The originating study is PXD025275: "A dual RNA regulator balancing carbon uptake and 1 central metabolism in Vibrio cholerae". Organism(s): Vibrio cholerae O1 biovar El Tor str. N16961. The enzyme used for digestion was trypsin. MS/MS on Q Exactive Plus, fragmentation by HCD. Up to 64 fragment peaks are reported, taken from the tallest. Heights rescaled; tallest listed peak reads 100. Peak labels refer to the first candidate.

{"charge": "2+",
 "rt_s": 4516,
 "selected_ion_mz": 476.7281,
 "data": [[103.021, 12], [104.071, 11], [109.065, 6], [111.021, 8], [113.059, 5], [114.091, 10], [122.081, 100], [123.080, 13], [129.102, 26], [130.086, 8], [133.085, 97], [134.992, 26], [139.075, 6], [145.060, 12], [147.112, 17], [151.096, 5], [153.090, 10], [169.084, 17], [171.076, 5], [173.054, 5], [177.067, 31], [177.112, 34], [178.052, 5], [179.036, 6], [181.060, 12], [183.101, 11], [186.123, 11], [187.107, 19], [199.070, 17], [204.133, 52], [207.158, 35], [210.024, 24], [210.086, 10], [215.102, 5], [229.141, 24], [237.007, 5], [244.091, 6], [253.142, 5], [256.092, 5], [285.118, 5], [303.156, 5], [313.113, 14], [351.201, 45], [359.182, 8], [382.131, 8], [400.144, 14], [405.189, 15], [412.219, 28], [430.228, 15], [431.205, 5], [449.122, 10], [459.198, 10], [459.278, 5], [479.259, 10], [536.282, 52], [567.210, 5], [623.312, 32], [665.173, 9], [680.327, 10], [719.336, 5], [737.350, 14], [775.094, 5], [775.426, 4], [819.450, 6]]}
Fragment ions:
y1+ +K: 147.11
y2+ +G: 204.13
y3+ +F: 351.20
y4+ +Q: 479.26
y5+ +G: 536.28
y6+ +S: 623.31
y7+ +G: 680.33
y8+ +G: 737.35
y1-H2O+: 129.10
y1-NH3+: 130.09
y2-H2O+: 186.12
y2-NH3+: 187.11
y6-H2O++: 303.16
b2-NH3+: 199.07
b3-NH3+: 256.09
b4-NH3+: 313.11
b5-NH3+: 400.14
Candidate peptides: {"QSGGSGQFGK": "99%"}
Modified residues: none | Theoretical neutral mass: 951.4410 Da | Precursor error: +0.7 ppm | Matched intensity: 33% | Backbone bonds with an ion: 8 of 9 | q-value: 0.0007 | Protein: Elongation factor G 2 (fusA2, Q9KPM5) | Taxon: Vibrio cholerae | Observed mass: 951.442 Da | Order taken from the database: Q1-S2